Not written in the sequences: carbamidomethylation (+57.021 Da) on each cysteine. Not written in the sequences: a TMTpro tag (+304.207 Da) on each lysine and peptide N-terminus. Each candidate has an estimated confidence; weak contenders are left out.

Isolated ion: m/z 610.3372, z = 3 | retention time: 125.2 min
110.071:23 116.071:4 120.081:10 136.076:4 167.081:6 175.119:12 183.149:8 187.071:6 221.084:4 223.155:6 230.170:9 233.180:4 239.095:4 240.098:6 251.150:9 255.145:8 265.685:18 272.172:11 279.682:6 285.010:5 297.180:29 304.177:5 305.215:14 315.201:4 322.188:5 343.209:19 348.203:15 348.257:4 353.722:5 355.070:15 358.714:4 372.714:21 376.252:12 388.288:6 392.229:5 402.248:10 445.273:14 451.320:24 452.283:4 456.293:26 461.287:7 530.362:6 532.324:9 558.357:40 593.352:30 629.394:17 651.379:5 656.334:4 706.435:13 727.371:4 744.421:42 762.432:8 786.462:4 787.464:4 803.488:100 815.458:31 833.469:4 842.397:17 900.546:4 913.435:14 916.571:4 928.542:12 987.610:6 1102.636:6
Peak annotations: H immonium 110.071, y_1 175.119, int(AD) 187.071, int(LH-28) 223.155, int(LH) 251.150, y_2-17 255.145, y_2 272.172, y_5(2+) 297.180, cleaved tag 305.215, int(HIA) 322.188, y_3 343.209, int(PLH) 348.203, a_1 348.257, y_6(2+) 353.722, b_1 376.252, y_7(2+) 402.248, b_2-98 445.273, y_4 456.293, int(LPLH) 461.287, int(PLHIA) 532.324, b_3-98 558.357, y_5 593.352, b_4-98 629.394, b_3 656.334, y_6 706.435, b_4 727.371, b_5-98 744.421, y_7-17 786.462, y_7 803.488, b_6-98 815.458, b_5 842.397, b_6 913.435, y_8 916.571, b_7-98 928.542, y_9 987.610, y_10 1102.636
ID: AS(ph)LADALPLHIAPR
Chance of being right: 0.99
Could also be: none close
Precursor error: -1.9 ppm | Intensity explained: 74% | Bonds covered: 12 of 13 | Source protein: E3 ubiquitin-protein ligase ZNRF1 (ZNRF1, Q8ND25)

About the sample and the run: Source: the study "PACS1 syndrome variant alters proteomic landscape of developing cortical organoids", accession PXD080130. Organism of origin: Homo sapiens. Recorded for this sample: material: cortical organoids. Proteolysis: trypsin. The instrument was Orbitrap Fusion Lumos, and the fragmentation method was HCD.